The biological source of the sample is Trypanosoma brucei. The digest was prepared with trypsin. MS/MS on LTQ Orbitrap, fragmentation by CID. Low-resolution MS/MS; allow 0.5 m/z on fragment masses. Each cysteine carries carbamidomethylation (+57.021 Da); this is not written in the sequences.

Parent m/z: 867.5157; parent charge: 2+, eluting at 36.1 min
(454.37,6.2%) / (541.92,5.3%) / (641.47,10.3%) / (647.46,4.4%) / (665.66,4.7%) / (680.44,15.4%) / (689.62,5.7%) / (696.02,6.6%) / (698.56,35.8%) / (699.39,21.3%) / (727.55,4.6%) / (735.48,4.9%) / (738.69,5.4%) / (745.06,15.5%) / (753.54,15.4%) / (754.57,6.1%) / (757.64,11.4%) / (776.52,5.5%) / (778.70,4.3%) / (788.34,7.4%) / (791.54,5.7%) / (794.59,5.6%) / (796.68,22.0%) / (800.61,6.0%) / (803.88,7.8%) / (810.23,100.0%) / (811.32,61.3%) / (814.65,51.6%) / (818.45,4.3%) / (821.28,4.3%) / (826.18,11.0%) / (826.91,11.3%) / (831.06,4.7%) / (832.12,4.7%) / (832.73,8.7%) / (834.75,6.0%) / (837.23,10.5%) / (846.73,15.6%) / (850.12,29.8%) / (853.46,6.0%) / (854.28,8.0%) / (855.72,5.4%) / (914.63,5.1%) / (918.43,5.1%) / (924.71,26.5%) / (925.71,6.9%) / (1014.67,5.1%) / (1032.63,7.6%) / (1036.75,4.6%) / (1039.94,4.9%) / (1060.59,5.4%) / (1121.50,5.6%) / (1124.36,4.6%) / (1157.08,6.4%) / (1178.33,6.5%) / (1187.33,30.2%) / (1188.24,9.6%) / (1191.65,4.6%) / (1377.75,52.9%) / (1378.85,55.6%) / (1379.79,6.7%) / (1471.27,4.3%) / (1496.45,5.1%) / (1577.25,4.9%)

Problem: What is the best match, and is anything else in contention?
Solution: DLKPENILLGPGLQVK, firm

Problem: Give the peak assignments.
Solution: [(454.37, "b4"), (641.47, "y6"), (680.44, "y7-H2O or b6-NH3"), (689.62, "y13^2"), (698.56, "y7"), (699.39, "y7 iso1"), (753.54, "y14^2"), (810.23, "y15^2 or b7"), (924.71, "y9"), (925.71, "y9 iso1"), (1036.75, "b9"), (1377.75, "y13"), (1378.85, "y13 iso1")]

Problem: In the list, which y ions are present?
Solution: y6, y7, y9, y13 and y14.